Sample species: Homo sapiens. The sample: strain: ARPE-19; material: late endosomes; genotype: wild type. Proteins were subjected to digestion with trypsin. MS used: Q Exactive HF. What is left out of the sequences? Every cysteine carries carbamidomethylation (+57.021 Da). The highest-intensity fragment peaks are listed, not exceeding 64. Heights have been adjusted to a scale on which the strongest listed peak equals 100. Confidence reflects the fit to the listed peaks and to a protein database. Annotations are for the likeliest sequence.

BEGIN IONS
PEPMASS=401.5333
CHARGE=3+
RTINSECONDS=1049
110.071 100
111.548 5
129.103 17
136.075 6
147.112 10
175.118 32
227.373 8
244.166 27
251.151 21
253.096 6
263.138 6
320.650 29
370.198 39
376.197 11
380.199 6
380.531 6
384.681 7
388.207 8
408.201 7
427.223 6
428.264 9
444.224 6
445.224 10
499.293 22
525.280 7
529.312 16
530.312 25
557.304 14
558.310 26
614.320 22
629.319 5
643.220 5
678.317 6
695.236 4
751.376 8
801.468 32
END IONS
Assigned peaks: y1 +R = 175.118, y6 = 678.317, y7(2+) +H = 408.201, b2 +HL = 251.151, b3 +H = 388.207, b4(2+) +H = 263.138, b5(2+) +D = 320.650, b7(2+) +AG = 384.681, y4-CH4SO = 428.264, y6-CH4SO = 614.320, y7-CH4SO(2+) = 376.197, b3-H2O = 370.198, prec-CH4SO(3+) = 380.199, imm. H = 110.071, prec-CH4SO(3+) iso1 = 380.531
Candidates:
- HLHHDAGIM[+15.9949]R 0.99
Modifications: oxidation on M9 | Molecular formula: C50H79N19O14S | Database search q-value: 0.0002 | Protein match: Golgin subfamily B member 1 (GOLGB1, Q14789) | Measured neutral mass: 1201.578 Da | Residues the ladder does not order: H1-L2, A6-G7, I8-M9